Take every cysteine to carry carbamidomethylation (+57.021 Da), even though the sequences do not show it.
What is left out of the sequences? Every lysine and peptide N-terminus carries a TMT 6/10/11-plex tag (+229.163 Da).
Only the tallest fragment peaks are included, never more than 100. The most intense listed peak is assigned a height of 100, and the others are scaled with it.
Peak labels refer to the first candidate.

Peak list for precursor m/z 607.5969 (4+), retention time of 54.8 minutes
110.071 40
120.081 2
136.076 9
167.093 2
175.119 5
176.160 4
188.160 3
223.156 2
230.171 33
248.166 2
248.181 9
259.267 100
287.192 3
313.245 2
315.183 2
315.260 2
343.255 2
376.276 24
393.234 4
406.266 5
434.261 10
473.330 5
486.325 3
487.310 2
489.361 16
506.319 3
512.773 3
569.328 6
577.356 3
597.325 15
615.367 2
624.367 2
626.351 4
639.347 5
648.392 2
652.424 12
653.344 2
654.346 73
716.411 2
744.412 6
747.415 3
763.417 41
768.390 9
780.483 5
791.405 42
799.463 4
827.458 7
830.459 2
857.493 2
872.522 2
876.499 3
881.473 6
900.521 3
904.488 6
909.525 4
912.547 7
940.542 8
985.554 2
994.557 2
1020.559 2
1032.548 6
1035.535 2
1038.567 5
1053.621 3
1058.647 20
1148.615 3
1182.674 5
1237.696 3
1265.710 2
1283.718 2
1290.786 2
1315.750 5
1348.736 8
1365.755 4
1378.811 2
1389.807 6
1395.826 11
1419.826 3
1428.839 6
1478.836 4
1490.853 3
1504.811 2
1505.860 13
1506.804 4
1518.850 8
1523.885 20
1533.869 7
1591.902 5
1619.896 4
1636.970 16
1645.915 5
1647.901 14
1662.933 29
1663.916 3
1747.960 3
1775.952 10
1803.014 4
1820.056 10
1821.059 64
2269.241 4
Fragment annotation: {"b4": 654.346, "b5": 791.405, "Imm-H": 110.071, "tag ion": 230.171, "y1": 376.276, "y8": 1523.885, "y2": 489.361, "y9": 1636.970, "b3": 597.325, "b10": 1647.901, "y3": 652.424, "y7": 1395.826, "b11": 1775.952, "b2": 434.261, "Imm-Y": 136.076, "b9": 1518.850, "b8": 1389.807, "internal QKEE": 744.412, "b6": 904.488, "b7": 1032.548, "a3": 569.328, "y6": 1038.567, "y4": 780.483, "a2": 406.266, "a10": 1619.896, "y5": 909.525, "a4": 626.351, "b1": 287.192, "a9": 1490.853, "a6": 876.499, "internal QK": 486.325, "a11": 1747.960, "internal QKE": 615.367, "y6-18": 1020.559, "y7-17": 1378.811, "Imm-F": 120.081, "internal KE": 487.310}
Rank 1: GFYGHIQKEEQYLK
Assignment confidence: 99%
Chemical formula: C105[13C]12H178N23[15N]3O29 | Theoretical neutral mass: 2426.3567 Da | From protein: Uncharacterized protein YjaZ (yjaZ, O31596) | Location: 65-78 | Measured neutral mass: 2426.358 Da

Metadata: Sample organism: Bacillus subtilis PY79. Sample conditions: strain: PY79; material: mature spores; extract: high pH reversed-phase peptide fraction; fraction: 5. Protease: trypsin. Acquired on Orbitrap Fusion.